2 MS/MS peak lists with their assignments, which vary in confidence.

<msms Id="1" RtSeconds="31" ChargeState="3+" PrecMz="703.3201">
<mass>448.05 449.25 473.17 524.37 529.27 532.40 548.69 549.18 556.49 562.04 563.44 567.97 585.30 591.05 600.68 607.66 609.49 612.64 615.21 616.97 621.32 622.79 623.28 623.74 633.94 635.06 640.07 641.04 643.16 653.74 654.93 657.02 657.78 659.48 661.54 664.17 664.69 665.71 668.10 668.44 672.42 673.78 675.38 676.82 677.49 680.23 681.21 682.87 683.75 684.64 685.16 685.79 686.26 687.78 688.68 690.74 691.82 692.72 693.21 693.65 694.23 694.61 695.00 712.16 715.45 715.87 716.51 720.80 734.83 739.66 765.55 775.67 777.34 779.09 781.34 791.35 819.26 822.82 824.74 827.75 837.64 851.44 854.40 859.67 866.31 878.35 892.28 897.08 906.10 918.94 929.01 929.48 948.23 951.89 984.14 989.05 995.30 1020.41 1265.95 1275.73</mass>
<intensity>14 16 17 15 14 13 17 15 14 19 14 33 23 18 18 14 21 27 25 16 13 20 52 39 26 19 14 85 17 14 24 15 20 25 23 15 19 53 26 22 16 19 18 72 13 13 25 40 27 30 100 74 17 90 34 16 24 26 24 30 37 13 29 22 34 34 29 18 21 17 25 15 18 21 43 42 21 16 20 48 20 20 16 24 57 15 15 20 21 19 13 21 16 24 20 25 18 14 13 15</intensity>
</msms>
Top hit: unknown

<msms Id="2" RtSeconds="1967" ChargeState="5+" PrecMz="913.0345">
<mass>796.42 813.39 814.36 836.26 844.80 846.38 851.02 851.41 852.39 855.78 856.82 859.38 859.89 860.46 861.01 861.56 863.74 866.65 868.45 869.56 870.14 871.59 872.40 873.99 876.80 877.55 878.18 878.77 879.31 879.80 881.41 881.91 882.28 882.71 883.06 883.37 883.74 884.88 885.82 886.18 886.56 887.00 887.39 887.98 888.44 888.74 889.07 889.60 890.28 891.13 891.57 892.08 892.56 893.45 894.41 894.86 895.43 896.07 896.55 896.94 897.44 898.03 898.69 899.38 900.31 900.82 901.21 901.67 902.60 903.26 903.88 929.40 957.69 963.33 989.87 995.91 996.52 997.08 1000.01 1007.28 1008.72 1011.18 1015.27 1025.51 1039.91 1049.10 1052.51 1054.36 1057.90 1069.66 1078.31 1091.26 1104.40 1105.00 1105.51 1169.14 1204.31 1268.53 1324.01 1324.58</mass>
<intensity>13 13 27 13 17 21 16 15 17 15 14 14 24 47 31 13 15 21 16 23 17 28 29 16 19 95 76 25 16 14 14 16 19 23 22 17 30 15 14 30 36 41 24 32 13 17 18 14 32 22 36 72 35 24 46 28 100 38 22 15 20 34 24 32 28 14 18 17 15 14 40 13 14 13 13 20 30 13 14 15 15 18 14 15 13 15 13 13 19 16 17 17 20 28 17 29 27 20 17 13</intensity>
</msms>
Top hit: no confident match

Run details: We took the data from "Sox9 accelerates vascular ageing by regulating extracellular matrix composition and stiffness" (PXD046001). The sample was obtained from Homo sapiens. The study asks how Sox9 and cellular senescence shape the composition of the extracellular matrix made by human vascular smooth muscle cells. Decellularized matrix from young primary cells (control or Sox9 overexpression) and from replicatively senescent cells was analysed by label-free proteomics, with two donor isolates per group. Sample conditions: strain: primary aortic vascular smooth muscle cells; material: decellularized extracellular matrix; genotype: control; treatment: EGFP control adenovirus; cell state: young (early passage). The proteins underwent trypsin digestion. The mass spectrometer was Orbitrap Fusion Lumos. Fragment tolerance: 0.5 m/z.